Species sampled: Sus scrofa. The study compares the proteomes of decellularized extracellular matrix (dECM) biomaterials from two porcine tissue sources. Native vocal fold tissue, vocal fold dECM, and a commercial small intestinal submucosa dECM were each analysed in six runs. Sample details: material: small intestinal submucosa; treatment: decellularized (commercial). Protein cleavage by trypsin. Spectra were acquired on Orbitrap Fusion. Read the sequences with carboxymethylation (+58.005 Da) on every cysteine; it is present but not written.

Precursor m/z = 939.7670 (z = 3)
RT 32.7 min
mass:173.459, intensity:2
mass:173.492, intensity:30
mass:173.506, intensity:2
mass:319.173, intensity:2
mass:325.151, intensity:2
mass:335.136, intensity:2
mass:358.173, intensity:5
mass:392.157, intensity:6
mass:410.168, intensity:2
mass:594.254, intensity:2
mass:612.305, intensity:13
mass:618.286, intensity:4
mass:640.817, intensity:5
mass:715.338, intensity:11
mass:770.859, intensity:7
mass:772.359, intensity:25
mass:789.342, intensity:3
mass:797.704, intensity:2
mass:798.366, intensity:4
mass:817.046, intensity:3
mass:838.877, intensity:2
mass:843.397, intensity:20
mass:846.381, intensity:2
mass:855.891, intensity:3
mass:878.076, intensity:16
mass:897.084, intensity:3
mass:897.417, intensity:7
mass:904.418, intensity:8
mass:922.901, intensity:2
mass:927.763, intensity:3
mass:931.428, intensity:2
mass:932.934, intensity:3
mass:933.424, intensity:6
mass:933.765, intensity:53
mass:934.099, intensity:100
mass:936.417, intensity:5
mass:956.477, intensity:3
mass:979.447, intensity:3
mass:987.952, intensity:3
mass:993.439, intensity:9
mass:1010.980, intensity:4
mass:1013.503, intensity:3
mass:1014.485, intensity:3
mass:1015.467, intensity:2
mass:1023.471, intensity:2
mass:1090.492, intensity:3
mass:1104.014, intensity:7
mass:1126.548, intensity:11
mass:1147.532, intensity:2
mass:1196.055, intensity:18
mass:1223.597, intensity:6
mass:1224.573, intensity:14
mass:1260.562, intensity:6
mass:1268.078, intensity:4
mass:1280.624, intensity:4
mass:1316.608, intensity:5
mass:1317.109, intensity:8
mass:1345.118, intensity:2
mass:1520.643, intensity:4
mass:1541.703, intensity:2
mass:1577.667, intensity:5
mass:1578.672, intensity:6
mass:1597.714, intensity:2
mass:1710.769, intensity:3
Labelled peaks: 319.173 (y3 +SGR) | 618.286 (y6 +P[Oxidation]GE) | 715.338 (y7 +P) | 358.173 (y7^2) | 772.359 (y8 +G) | 843.397 (y9 +A) | 956.477 (y10 +L) | 1013.503 (y11 +G) | 1126.548 (y12 +P[Oxidation]) | 1223.597 (y13 +P) | 612.305 (y13^2) | 1280.624 (y14 +G) | 640.817 (y14^2) | 770.859 (y16^2 +P[Oxidation]M[Oxidation]) | 1710.769 (y18 +P[Oxidation]G) | 855.891 (y18^2) | 904.418 (y19^2 +P) | 932.934 (y20^2 +G) | 1010.980 (y21^2 +R) | 1104.014 (y23^2 +GE) | 1147.532 (y24^2 +S) | 1196.055 (y25^2 +P) | 1224.573 (y26^2 +G) | 1268.078 (y27^2 +S) | 1316.608 (y28^2 +P) | 878.076 (y28^3) | 1345.118 (y29^2 +G) | 897.084 (y29^3) | 846.381 (b18^2) | 987.952 (b21^2 +P[Oxidation]GL) | 1023.471 (b22^2 +A) | 410.168 (b5-NH3) | 594.254 (b7-NH3) | 936.417 (b10-NH3) | 993.439 (b11-NH3) | 1090.492 (b12-NH3) | 1260.562 (b14-NH3) | 1520.643 (b16-NH3) | 1577.667 (b17-NH3) | 789.342 (b17-NH3^2) | 922.901 (b20-NH3^2) | 979.447 (b21-NH3^2) | 933.765 (p-H2O^3) | 934.099 (p-NH3^3) | 325.151 (int GPP[Oxidation]G) | 897.417 (y29^3 13C) | 1317.109 (y28^2 13C) | 1578.672 (b17-NH3 13C)
Top hit: QGPSGPSGERGPP[Oxidation]GP[Oxidation]M[Oxidation]GPP[Oxidation]GLAGPP[Oxidation]GESGR (likely)